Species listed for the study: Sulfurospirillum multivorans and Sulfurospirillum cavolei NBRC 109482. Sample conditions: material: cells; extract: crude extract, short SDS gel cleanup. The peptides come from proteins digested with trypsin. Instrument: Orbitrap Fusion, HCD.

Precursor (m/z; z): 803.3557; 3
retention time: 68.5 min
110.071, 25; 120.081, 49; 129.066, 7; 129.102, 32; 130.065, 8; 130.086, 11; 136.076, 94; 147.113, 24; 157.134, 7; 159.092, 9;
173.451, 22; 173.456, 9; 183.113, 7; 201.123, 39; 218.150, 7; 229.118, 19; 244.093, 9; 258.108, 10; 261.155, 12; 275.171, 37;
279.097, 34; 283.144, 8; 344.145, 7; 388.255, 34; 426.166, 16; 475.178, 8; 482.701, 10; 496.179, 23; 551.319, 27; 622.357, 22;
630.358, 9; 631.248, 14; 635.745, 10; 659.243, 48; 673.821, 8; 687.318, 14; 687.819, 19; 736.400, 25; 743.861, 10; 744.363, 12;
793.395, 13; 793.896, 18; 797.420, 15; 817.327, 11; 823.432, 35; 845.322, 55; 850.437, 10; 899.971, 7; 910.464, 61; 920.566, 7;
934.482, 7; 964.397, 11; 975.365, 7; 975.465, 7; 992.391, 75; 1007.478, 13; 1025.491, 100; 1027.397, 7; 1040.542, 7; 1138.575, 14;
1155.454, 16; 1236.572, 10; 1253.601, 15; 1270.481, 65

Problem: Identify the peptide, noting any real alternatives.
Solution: NEDHYWFYDIDSSNAYLGAK - 99%

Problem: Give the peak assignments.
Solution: y1 at 147.11, y2 at 218.15, y3 at 275.17, y4 at 388.26, y5 at 551.32, y6 at 622.36, y7 at 736.40, y8 at 823.43, y9 at 910.46, y10 at 1025.49, y11 at 1138.58, y12 at 1253.60, b2 at 244.09, b4 at 496.18, b5 at 659.24, b6 at 845.32, b7 at 992.39, b8 at 1155.45, b9 at 1270.48, b9^2 at 635.75, y1-18 at 129.10, y1-17 at 130.09, y2-17 at 201.12, y10-18 at 1007.48, y12-17 at 1236.57, b7-17 at 975.37, a5 at 631.25, a6 at 817.33, a7 at 964.40, int. GA at 129.07, int. DI at 229.12, int. YD at 279.10, int. DID at 344.15, int. FYD at 426.17, immonium H at 110.07, immonium F at 120.08, immonium Y at 136.08, immonium W at 159.09

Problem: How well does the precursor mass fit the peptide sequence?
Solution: The m/z should be 803.3537 in theory, so the error is +2.5 ppm.

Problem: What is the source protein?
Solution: Periplasmic protein (SMUL_0228, A0AA86AIX3, Sulfurospirillum multivorans), residues 157 to 176.

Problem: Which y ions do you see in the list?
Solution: y1, y2, y3, y4, y5, y6, y7, y8, y9, y10, y11 and y12.

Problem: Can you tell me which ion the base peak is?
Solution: The annotation at m/z 1025.491 is y10, which stands for the last 10 residues (DSSNAYLGAK), charge 1+.